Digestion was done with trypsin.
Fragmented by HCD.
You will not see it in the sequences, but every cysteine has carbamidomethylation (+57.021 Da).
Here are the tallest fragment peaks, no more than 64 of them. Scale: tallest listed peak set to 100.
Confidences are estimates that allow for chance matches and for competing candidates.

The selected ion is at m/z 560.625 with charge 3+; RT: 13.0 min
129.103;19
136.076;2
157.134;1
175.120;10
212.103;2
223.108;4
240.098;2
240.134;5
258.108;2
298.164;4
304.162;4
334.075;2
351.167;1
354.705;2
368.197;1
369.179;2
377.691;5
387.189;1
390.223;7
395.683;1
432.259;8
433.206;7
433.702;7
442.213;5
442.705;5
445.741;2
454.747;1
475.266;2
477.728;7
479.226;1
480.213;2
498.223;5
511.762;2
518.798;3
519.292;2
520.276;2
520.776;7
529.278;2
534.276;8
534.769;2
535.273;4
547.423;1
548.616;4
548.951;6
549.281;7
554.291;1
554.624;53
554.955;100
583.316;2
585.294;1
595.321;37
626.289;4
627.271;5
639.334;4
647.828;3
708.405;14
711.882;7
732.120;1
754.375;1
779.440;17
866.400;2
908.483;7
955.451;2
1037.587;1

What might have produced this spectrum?
QEKEEKEAIYKER (prob. 99%)

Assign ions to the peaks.
y1 +R: 175.120
y2 +E: 304.162
y3 +K: 432.259
y4 +Y: 595.321
y4²⁺: 298.164
y5 +I: 708.405
y5²⁺: 354.705
y6 +A: 779.440
y6²⁺: 390.223
y7 +E: 908.483
y7²⁺: 454.747
y8²⁺ +K: 518.798
y9²⁺ +E: 583.316
y10²⁺ +E: 647.828
y11²⁺ +K: 711.882
b2 +QE: 258.108
y7-H2O²⁺: 445.741
b2-H2O: 240.098
b3-H2O: 368.197
b3-NH3: 369.179
b4-NH3: 498.223
b5-NH3: 627.271
b6-H2O: 754.375
b6-H2O²⁺: 377.691
b7-H2O²⁺: 442.213
b7-NH3²⁺: 442.705
b8-NH3: 955.451
b8-H2O²⁺: 477.728
b9-H2O²⁺: 534.276
b9-NH3²⁺: 534.769
precursor-H2O³⁺: 554.624
precursor-NH3³⁺: 554.955
int. EKE: 387.189
imm(Y): 136.076

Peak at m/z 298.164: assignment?
m/z 298.164, ion y4²⁺, the last 4 residues (YKER), charge 2+.

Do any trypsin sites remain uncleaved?
Yes: after K3, K6 and K11 (3 in all).

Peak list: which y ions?
y1, y2, y3, y4, y5, y6, y7, y8, y9, y10 and y11.

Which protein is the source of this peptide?
ATP-dependent DNA/RNA helicase DHX36 (DHX36, Q9H2U1), residues 430 to 442.